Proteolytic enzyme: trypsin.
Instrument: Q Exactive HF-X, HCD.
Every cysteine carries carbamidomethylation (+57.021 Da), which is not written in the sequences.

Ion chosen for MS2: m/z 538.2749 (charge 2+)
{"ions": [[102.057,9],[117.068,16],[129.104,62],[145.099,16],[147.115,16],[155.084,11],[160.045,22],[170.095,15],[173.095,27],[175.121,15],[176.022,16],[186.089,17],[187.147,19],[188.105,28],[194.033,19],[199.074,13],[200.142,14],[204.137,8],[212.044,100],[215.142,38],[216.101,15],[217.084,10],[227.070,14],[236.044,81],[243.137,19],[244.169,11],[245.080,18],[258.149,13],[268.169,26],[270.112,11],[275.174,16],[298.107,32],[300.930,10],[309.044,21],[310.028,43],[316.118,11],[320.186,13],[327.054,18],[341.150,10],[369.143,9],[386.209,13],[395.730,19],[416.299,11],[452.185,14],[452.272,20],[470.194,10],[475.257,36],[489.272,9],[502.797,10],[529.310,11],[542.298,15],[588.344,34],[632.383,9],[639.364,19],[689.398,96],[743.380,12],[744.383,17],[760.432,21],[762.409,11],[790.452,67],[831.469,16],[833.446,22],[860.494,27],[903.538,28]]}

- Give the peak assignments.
  147.115 [y1] | 275.174 [y2] | 475.257 [y4] | 588.344 [y5] | 689.398 [y6] | 760.432 [y7] | 831.469 [y8] | 245.080 [b2] | 316.118 [b3] | 129.104 [y1-H2O] | 258.149 [y2-NH3] | 386.209 [y3-H2O] | 227.070 [b2-H2O] | 298.107 [b3-H2O] | 369.143 [b4-H2O] | 470.194 [b5-H2O] | 102.057 [a1] | 217.084 [a2]

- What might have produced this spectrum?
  {"EDAATLAEQK": "confident, 99%"}

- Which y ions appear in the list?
  y1, y2, y4, y5, y6, y7 and y8.